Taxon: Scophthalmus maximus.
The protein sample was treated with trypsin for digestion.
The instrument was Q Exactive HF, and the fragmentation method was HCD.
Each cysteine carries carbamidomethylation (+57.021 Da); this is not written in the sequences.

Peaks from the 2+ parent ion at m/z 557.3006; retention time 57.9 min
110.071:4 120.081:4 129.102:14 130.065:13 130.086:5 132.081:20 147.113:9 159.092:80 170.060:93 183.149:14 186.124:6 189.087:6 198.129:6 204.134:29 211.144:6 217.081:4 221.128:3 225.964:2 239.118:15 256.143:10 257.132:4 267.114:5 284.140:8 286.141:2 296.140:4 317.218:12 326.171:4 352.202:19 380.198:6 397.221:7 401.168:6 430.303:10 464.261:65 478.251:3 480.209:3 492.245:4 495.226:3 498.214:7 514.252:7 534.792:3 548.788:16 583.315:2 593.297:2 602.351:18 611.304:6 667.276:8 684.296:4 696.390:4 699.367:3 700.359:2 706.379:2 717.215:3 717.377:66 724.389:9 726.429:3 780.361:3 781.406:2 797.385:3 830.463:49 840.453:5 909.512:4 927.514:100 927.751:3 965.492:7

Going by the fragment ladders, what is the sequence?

Neutral precursor mass: 1112.587 Da, from m/z 557.3006 at charge 2+.

y series from the C-terminal end, starting value H2O + H+ (19.018):
y1 147.113: +128.095 = K
y2 204.134: +57.021 = G
y3 317.218: +113.084 = L/I
y4 430.303: +113.085 = L/I
y6 602.351: +172.048 = a gap (could be D + G, in either order)
y7 717.377: +115.026 = D
y8 830.463: +113.086 = L/I
y9 927.514: +97.051 = P
From the end of the y ladder to the whole peptide (MH+): 186.08 = W

Start at 1.007 (a proton) and follow the b series from the N-terminus:
b2 284.140: +283.133 = a gap (could be P + W, in either order)
b3 397.221: +113.081 = L/I
b? 684.296: +287.075 = a gap (residues unknown)
b? 797.385: +113.089 = L/I
From the end of the b ladder to the whole peptide (MH+, less water): 298.20 = a gap (residues unknown)

Reading, N- to C-terminus: WPLD[172.048 Da]LLGK (unresolved stretches are given as masses). L is written for L/I.

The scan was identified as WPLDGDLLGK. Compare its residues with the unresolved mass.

- GD: calculated 172.048, observed 172.048
The whole peptide comes to 1112.587 Da, against 1112.587 measured.

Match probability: 99%
Annotated peaks:
y9: 927.514
immonium W: 159.092
y7: 717.377
y9²⁺: 464.261
y8: 830.463
y2: 204.134
y6: 602.351
precursor-NH3²⁺: 548.788
y1-H2O: 129.102
int PL-CO: 183.149
y3: 317.218
y4: 430.303
a2: 256.143
y1: 147.113
b2: 284.140
b3: 397.221
int PLDGDL: 611.304
y2-H2O: 186.124
int PL: 211.144
int LDGD: 401.168
y1-NH3: 130.086
b6: 684.296
y9-H2O: 909.512
int PLD: 326.171
y7-H2O: 699.367
b7: 797.385
int LDG: 286.141